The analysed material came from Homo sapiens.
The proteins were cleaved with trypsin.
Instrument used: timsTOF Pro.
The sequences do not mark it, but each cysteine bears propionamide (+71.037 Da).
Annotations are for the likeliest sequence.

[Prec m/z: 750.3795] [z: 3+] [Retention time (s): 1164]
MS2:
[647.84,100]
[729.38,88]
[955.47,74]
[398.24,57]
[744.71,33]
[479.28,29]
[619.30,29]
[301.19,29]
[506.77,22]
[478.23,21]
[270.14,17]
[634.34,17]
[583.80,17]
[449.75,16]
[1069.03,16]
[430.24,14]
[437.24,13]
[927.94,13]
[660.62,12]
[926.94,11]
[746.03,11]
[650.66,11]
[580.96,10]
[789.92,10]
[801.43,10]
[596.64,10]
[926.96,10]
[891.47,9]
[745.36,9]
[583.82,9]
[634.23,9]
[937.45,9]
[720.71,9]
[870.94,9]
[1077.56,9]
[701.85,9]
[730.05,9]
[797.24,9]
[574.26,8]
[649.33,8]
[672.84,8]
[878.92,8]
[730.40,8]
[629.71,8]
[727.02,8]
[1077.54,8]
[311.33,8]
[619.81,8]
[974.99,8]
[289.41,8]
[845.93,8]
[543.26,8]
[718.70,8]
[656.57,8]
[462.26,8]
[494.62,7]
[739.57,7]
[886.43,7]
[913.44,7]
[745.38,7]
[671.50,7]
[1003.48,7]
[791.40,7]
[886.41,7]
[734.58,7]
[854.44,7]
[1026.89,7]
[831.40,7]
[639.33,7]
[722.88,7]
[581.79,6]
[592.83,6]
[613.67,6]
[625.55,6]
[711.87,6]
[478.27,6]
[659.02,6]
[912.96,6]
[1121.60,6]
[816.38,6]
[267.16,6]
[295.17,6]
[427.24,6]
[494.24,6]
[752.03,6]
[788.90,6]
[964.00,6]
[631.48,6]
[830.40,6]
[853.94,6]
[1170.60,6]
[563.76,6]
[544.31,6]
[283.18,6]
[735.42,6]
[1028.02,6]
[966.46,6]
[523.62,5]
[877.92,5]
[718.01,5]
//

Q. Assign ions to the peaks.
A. 301.19 = y3+; 398.24 = y4+; 955.47 = y9+; 478.23 = y9++; 619.30 = y12++; 964.00 = y19++; 1028.02 = y20++; 479.28 = b4+; 449.75 = b8++; 478.27 = b9++; 506.77 = b10++; 583.80 = b12++; 647.84 = b13++; 788.90 = b16++; 974.99 = b19++; 891.47 = y9-CH4SO+; 639.33 = b13-NH3++; 966.46 = b19-NH3++; 295.17 = a3+; 744.71 = precursor-NH3+++; 494.24 = PQGGPG internal

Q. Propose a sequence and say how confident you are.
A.
1. PPQRPPPQGGPGQPQGM(ox)QPPGK | highly likely

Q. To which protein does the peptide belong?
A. Synapsin-2 (SYN2, Q92777), residues 449 to 470.

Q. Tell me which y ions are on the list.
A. y3, y4, y9, y12, y19 and y20.

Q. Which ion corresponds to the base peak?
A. The ion b13++ accounts for m/z 647.84: the first 13 residues (PPQRPPPQGGPGQ), charge 2+.

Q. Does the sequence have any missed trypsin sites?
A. The peptide contains none.